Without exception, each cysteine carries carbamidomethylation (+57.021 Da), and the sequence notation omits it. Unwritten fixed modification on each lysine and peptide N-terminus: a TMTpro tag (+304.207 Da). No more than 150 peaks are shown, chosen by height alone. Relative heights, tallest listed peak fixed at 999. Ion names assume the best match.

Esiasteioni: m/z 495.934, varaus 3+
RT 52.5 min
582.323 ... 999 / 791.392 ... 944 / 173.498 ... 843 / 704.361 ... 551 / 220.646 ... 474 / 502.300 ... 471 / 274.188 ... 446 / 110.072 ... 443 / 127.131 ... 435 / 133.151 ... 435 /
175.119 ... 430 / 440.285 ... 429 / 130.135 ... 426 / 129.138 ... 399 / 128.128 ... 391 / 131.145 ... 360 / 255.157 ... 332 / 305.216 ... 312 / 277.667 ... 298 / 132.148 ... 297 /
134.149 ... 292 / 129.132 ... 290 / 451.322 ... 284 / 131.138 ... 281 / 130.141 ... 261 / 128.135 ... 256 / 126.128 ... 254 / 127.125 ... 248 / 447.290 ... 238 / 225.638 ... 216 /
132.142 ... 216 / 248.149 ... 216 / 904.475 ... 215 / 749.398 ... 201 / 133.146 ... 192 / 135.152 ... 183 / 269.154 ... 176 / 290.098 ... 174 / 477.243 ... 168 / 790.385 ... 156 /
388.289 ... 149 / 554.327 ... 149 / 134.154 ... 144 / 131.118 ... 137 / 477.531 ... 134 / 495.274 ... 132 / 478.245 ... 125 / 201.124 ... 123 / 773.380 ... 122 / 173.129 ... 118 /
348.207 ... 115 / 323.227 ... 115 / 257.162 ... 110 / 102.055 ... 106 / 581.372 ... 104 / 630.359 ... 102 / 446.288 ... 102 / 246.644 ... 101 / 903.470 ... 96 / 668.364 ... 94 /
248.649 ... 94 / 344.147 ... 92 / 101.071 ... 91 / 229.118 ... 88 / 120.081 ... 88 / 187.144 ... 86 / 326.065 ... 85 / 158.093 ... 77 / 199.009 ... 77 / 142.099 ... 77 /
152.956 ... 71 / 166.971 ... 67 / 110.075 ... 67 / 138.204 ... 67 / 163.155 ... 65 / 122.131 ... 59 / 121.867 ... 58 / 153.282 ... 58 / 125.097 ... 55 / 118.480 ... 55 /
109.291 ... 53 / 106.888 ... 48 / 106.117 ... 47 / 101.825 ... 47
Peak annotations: 175.119 y_1 +R | 274.188 y_2 +V | 502.300 y_4 +VE | 704.361 y_6 +SD | 791.392 y_7 +S | 904.475 y_8 +L | 582.323 b_2 +NY | 158.093 y_1-NH3 | 257.162 y_2-NH3 | 773.380 y_7-H2O | 554.327 a_2 | 290.098 int SSD | 344.147 int DVE | 102.055 imm E | 305.216 cleaved tag | 126.128 reporter | 127.125 reporter | 127.131 reporter | 128.128 reporter | 128.135 reporter | 129.132 reporter | 129.138 reporter | 130.135 reporter | 130.141 reporter | 131.138 reporter | 131.145 reporter | 132.142 reporter | 132.148 reporter | 133.146 reporter | 133.151 reporter | 134.149 reporter | 134.154 reporter | 135.152 reporter
First choice: NYLSSDVEVR
How sure: 99%
Not ruled out: -
Mods: only the fixed ones | Formula: C58[13C]7H105N15[15N]2O22 | Explained intensity: 58% | Cleavages seen: 6 of 9 | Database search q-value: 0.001 | Protein: Glycerol-3-phosphate dehydrogenase, mitochondrial (Gpd2, Q64521) | Location: 381-390 | Taxon: Mus musculus | Residues the ladder does not order: N1-Y2, S5-D6, V7-E8

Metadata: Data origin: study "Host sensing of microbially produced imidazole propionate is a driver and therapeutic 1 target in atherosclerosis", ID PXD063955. Origin (species): Mus musculus. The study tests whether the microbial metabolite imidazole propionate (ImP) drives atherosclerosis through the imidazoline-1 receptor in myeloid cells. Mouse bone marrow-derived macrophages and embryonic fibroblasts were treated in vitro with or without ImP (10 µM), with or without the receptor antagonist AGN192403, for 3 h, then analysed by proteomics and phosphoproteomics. Proteolysis was carried out with trypsin. Peptides were fragmented with HCD and the spectra were recorded on Orbitrap Fusion.